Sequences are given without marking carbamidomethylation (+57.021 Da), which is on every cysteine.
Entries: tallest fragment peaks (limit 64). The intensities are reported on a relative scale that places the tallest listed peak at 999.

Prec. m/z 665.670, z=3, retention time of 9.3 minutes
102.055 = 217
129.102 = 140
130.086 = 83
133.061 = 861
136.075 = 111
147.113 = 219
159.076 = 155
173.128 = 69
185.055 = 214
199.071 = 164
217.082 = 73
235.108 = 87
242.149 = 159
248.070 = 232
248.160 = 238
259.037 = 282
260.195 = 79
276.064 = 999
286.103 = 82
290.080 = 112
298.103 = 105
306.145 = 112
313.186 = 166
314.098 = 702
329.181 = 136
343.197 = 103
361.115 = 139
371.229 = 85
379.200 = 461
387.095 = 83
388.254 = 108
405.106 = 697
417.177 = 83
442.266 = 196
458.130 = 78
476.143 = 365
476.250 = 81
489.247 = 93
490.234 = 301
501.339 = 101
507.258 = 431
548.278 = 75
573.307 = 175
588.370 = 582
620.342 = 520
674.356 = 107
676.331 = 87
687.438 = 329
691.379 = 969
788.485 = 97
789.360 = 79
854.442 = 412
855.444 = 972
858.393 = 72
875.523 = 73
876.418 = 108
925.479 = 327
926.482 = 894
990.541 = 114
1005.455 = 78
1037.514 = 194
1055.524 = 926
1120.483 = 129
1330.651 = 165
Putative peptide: KDVVMTDSEDSTVSIQIK
ID confidence: 99%
Alternatives: nothing close
Share of listed intensity explained: 19%; Cleavages seen: 14 of 17; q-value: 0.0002
Peak annotations: Imm-E (102.055), y1-H2O (129.102), y1-NH3 (130.086), y1 (147.113), y2 (260.195), b3 (343.197), y3-NH3 (371.229), y3 (388.254), b4 (442.266), y4 (501.339), b5 (573.307), y5 (588.370), b6 (674.356), y6 (687.438), y7 (788.485), b8-H2O (858.393), y8 (875.523), b8 (876.418), y9 (990.541), b9 (1005.455), b10 (1120.483)

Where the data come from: The digest was prepared with trypsin. Analysis was carried out on Orbitrap Fusion Lumos.